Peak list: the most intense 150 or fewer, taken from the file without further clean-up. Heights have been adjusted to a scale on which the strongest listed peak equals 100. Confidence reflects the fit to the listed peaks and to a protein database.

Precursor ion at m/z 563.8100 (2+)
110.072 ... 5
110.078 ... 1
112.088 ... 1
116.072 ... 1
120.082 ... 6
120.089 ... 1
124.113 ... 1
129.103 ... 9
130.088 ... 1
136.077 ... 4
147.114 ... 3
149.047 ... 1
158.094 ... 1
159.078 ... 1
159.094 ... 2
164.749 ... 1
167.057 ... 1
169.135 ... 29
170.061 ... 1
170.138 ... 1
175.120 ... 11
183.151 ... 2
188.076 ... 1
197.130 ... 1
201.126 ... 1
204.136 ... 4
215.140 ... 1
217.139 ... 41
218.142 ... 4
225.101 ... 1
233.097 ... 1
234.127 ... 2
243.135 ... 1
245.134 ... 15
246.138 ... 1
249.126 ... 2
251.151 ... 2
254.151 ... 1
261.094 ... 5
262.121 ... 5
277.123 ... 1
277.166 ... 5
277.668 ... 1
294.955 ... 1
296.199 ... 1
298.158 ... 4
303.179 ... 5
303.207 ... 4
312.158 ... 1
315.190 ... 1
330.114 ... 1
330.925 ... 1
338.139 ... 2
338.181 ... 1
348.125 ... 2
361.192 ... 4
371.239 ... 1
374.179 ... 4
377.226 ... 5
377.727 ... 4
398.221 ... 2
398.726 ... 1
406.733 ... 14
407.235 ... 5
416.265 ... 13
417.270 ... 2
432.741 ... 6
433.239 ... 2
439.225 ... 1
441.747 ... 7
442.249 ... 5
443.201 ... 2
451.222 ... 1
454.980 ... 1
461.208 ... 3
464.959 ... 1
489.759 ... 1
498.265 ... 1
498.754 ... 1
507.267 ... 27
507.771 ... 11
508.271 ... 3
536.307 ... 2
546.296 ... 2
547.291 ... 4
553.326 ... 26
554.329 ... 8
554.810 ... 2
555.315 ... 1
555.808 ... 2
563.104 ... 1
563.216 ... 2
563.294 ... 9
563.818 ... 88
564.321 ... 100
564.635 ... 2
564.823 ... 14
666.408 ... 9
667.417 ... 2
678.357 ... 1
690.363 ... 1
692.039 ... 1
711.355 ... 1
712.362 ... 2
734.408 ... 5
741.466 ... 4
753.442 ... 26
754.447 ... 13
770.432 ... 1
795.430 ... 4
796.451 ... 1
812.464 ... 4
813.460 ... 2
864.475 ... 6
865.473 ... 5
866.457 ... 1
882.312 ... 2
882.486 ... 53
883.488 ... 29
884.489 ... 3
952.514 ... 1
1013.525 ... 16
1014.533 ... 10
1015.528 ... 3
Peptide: IMQ[Deamidated]SLHLQR
How sure: firm
Calculated monoisotopic mass: 1125.5965 Da; Source protein: Rho GTPase-activating protein 12 (ARHGAP12, Q8IWW6); Protein positions: 94-102; Measured neutral mass: 1125.605 Da
Peak annotations: 110.07 -> immonium H, 112.09 -> immonium R-NH3, 158.09 -> y1-NH3, 175.12 -> y1, 201.13 -> SL internal, 217.14 -> a2, 218.14 -> a2 isotope, 233.10 -> MQ[Deamidated]-CO internal, 245.13 -> b2, 246.14 -> b2 isotope, 251.15 -> LH internal, 261.09 -> MQ[Deamidated] internal, 277.17 -> y4++, 277.67 -> y4++ isotope, 303.18 -> y2, 330.11 -> MQ[Deamidated]S-H2O internal, 348.13 -> MQ[Deamidated]S internal, 374.18 -> b3, 377.23 -> y6++, 377.73 -> y6++ isotope, 416.27 -> y3, 417.27 -> y3 isotope, 432.74 -> y7-H2O++, 433.24 -> y7-H2O++ isotope, 441.75 -> y7++, 442.25 -> y7++ isotope, 443.20 -> b4-H2O, 461.21 -> b4, 498.27 -> y8-H2O++, 498.75 -> y8-NH3++, 507.27 -> y8++, 507.77 -> y8++ isotope, 508.27 -> y8++ 2nd isotope, 553.33 -> y4, 554.33 -> y4 isotope, 554.81 -> precursor-H2O++, 555.32 -> precursor-H2O++ isotope, 666.41 -> y5, 667.42 -> y5 isotope, 711.36 -> b6, 753.44 -> y6, 754.45 -> y6 isotope, 864.48 -> y7-H2O, 865.47 -> y7-H2O isotope, 882.49 -> y7, 883.49 -> y7 isotope, 884.49 -> y7 2nd isotope, 1013.53 -> y8, 1014.53 -> y8 isotope, 1015.53 -> y8 2nd isotope

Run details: Species of origin: Homo sapiens. Protease for the digest: trypsin. Fragmentation type: HCD.